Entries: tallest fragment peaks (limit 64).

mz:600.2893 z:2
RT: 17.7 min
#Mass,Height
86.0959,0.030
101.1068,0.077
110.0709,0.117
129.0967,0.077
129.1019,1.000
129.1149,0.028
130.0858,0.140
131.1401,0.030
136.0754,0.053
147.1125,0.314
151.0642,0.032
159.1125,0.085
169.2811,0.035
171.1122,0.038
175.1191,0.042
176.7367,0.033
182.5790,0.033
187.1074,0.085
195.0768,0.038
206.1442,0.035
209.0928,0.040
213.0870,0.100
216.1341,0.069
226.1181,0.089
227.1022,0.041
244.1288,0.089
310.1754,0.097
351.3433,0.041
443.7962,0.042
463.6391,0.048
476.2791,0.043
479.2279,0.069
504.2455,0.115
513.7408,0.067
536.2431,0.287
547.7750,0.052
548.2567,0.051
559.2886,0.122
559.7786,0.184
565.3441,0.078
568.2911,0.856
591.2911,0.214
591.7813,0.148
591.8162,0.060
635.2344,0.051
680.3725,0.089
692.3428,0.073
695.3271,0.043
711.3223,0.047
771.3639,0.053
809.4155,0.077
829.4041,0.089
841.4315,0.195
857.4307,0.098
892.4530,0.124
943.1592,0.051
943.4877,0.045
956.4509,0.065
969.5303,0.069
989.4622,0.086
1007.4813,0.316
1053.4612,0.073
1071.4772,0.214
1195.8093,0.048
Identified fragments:
101.1068,a1
129.1019,y1-H2O
129.1149,imm. R
130.0858,y1-NH3
136.0754,imm. Y
147.1125,y1
216.1341,a2
226.1181,b2-H2O
227.1022,b2-NH3
244.1288,b2
310.1754,y2
504.2455,y8-CH4SO 2+
536.2431,y8 2+
565.3441,y4
568.2911,parent-CH4SO 2+
591.7813,parent-NH3 2+
635.2344,b5
680.3725,y5
809.4155,y6
892.4530,y7-CH4SO
956.4509,y7
989.4622,b8-CH4SO
1007.4813,y8-CH4SO
1053.4612,b8
1071.4772,y8
Candidate: KDM(+15.99)EDRVYK [0.99]
Mods: oxidation on M3
Chemical formula: C50H82N14O18S
Calculated mass: 1198.5652 Da
Bond coverage: 7 of 8
Order not shown by the fragments: R6-V7

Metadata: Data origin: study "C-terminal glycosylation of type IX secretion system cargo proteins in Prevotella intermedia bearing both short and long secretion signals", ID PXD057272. Taxon: Prevotella intermedia ATCC 25611 = DSM 20706. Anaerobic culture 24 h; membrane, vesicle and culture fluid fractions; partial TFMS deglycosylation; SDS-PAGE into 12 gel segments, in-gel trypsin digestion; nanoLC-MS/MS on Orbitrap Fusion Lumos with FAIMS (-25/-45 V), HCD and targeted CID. Enzymatic digestion was performed using trypsin. The instrument in this experiment was Orbitrap Fusion Lumos.